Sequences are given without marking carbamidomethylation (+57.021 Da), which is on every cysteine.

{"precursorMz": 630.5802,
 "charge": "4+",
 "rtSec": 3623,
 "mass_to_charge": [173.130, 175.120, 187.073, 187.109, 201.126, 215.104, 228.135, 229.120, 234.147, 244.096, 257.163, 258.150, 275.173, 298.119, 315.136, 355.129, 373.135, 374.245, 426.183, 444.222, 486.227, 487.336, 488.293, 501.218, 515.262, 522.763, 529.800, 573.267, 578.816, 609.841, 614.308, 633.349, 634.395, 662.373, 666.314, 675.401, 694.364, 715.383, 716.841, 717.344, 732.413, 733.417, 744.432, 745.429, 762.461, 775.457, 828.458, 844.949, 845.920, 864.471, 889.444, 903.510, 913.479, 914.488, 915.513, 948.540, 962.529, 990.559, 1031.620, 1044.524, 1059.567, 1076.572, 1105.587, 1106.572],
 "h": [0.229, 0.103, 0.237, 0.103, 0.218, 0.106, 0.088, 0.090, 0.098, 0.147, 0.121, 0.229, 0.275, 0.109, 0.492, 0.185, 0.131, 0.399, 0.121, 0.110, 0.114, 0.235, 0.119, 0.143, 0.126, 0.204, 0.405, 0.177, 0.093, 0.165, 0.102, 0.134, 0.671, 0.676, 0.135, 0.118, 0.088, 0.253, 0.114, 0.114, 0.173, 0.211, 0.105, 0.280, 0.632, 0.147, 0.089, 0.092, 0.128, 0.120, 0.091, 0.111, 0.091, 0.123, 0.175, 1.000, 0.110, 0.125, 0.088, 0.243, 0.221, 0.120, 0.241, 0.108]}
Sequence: APTIETVVLYTGETPSEQDQGKR
Match probability: 0.60
Explained peaks: {"y9": 1044.524, "y9++": 522.763, "y12++": 666.314, "y15-H2O++": 845.920, "y4": 488.293, "y13++ isotope": 717.344, "y13++": 716.841, "y1": 175.120, "b7-H2O": 694.364}

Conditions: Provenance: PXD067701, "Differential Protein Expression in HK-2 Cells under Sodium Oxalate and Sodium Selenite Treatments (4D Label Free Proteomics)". The origin of the sample is Homo sapiens. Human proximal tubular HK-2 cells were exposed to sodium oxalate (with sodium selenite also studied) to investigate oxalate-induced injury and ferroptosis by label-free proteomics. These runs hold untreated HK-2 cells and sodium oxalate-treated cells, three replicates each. The sample: strain: HK-2; material: cells; treatment: sodium oxalate. The digest was prepared with trypsin. Acquired on Q Exactive with HCD.